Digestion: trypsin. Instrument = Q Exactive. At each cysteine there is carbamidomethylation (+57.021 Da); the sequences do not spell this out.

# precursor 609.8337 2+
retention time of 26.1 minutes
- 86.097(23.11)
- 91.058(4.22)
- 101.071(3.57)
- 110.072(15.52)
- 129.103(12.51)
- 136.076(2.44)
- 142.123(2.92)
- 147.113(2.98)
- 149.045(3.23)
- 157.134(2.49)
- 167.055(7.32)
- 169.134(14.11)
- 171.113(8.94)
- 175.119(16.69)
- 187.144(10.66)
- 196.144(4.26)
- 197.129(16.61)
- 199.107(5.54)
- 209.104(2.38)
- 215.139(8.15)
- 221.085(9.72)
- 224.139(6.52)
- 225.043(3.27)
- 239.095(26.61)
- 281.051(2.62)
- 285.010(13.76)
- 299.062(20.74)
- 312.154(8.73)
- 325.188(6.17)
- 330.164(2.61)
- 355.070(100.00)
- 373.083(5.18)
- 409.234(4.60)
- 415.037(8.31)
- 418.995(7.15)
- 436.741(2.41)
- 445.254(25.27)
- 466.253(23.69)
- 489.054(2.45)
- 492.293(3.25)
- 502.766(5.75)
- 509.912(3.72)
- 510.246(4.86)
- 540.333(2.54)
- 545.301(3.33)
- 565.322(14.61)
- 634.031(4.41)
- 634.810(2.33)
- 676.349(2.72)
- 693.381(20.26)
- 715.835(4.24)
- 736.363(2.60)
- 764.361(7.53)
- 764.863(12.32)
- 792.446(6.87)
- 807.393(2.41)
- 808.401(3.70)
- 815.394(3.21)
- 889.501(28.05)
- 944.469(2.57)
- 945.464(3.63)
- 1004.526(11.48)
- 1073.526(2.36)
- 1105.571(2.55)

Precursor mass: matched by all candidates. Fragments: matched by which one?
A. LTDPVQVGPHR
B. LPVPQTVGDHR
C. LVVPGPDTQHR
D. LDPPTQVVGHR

A
Looking at matched b and y ions, we get 13 for A, 3 for B, 2 for C and 2 for D.

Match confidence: very high
Peak assignments:
y8 889.501
y8^2 445.254
y4 466.253
L/I immonium 86.097
y6 693.381
y1 175.119
b2-H2O 197.129
H immonium 110.072
y5 565.322
y9 1004.526
a2 187.144
b3-H2O 312.154
b2 215.139
y7 792.446
int(PVQ) 325.188
y9^2 502.766
y3 409.234
Q immonium 101.071
y6-NH3 676.349
b3 330.164
y10 1105.571
y8-NH3^2 436.741